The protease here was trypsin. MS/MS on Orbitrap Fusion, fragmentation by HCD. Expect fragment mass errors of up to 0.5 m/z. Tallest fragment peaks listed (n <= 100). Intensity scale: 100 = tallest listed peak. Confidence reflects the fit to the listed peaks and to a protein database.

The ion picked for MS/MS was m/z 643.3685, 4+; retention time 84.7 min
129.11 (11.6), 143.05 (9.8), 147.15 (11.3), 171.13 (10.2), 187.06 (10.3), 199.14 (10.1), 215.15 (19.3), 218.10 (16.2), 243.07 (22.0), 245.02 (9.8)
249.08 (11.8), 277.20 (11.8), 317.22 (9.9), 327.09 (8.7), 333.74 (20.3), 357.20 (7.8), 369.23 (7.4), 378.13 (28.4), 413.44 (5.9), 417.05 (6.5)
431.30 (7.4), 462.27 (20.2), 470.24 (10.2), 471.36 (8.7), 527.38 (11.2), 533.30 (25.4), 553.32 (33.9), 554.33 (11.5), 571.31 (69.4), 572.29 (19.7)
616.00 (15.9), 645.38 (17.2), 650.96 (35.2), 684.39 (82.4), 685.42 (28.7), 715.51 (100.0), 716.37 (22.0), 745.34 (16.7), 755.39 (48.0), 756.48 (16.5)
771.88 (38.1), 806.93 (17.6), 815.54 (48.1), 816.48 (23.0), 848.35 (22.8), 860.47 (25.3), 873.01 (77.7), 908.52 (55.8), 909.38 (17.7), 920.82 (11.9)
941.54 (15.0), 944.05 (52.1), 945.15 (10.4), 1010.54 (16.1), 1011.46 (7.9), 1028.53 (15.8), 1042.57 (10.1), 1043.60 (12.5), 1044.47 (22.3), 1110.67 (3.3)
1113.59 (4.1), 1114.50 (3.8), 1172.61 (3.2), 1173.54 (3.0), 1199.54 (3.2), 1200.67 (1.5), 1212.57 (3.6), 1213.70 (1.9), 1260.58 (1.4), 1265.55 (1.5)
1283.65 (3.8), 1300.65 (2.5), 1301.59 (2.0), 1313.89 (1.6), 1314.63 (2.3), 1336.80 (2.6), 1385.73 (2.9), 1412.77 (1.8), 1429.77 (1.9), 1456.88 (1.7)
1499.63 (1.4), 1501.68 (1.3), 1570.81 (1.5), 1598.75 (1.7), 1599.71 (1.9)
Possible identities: no reliable match
Precursor neutral mass: 2569.445 Da